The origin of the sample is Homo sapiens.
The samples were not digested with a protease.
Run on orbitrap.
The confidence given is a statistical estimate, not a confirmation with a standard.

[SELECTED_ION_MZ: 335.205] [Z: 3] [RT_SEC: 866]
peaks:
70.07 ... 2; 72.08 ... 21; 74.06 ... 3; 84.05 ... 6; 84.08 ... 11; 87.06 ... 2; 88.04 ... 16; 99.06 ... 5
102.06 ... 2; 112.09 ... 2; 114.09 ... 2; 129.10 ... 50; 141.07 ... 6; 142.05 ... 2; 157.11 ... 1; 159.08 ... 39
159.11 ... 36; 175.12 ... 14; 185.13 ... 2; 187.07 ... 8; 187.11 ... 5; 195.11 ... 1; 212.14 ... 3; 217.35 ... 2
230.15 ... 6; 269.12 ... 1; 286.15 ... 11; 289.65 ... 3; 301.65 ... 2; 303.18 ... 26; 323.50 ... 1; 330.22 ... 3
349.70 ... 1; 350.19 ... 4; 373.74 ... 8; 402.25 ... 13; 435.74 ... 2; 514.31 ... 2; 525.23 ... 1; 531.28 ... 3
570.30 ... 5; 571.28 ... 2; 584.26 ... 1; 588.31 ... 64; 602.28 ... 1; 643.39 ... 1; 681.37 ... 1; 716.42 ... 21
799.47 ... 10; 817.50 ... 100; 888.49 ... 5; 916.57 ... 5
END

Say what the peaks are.
y1 +R 175.12
y5^2 330.22
y6^2 +S 373.74
y7 +A 817.50
y8 +V 916.57
b2 +SV 187.11
y1-H2O 157.11
y4-NH3 514.31
a2 159.11
a3 230.15
imm(V) 72.08
imm(K-NH3) 84.08
imm(R-NH3) 112.09

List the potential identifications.
SVASKSIRR (0.98)

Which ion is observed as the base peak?
m/z 817.50 corresponds to y7, i.e. the last 7 residues (ASKSIRR), charge 1+.